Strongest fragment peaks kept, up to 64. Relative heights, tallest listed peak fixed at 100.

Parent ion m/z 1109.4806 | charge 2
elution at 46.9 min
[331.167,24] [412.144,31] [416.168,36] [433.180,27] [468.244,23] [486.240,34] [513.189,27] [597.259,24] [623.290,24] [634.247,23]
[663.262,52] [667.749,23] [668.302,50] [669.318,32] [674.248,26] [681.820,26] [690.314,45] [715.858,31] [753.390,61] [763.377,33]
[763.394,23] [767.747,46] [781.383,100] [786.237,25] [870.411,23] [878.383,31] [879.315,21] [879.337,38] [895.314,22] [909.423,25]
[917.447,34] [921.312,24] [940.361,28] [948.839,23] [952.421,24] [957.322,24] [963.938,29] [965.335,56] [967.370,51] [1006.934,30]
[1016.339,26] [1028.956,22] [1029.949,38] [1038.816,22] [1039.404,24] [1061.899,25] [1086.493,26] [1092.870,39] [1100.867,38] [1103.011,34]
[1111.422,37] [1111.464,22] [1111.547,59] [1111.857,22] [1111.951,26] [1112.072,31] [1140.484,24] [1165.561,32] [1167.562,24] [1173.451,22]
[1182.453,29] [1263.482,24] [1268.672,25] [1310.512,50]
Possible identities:
1. FTGYQAIQQQSSSETEGEGGN [0.85]
PTMs: none; Chemical formula: C91H136N26O39; Backbone bonds with an ion: 6 of 20; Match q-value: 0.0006; Taxon: Homo sapiens; Measured neutral mass: 2216.947 Da; Peptide ends: one end was not made by the enzyme; Order not fixed by the main ion series: F1-Q5, S13-E14, T15-N21
Peak assignments:
[331.167,24][?] [412.144,31][?] [416.168,36][?] [433.180,27][?] [468.244,23][?] [486.240,34][?] [513.189,27][?] [597.259,24][b5] [623.290,24][?] [634.247,23][?]
[663.262,52][y7] [667.749,23][?] [668.302,50][b6] [669.318,32][?] [674.248,26][?] [681.820,26][?] [690.314,45][?] [715.858,31][?] [753.390,61][a7] [763.377,33][b7-H2O]
[763.394,23][?] [767.747,46][?] [781.383,100][b7] [786.237,25][?] [870.411,23][?] [878.383,31][?] [879.315,21][?] [879.337,38][y9] [895.314,22][?] [909.423,25][?]
[917.447,34][?] [921.312,24][?] [940.361,28][?] [948.839,23][?] [952.421,24][?] [957.322,24][?] [963.938,29][?] [965.335,56][?] [967.370,51][?] [1006.934,30][?]
[1016.339,26][?] [1028.956,22][?] [1029.949,38][?] [1038.816,22][?] [1039.404,24][?] [1061.899,25][?] [1086.493,26][?] [1092.870,39][?] [1100.867,38][?] [1103.011,34][?]
[1111.422,37][?] [1111.464,22][?] [1111.547,59][?] [1111.857,22][?] [1111.951,26][?] [1112.072,31][?] [1140.484,24][?] [1165.561,32][b10] [1167.562,24][?] [1173.451,22][?]
[1182.453,29][?] [1263.482,24][?] [1268.672,25][?] [1310.512,50][?]

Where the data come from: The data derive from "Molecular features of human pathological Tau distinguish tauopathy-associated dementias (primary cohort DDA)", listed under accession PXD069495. Origin (species): Homo sapiens. Sample details: material: cerebral cortex; clinical group: Alzheimer disease; extract: sarkosyl-insoluble fraction. Enzymatic digestion was performed using trypsin. The instrument in this experiment was timsTOF Pro.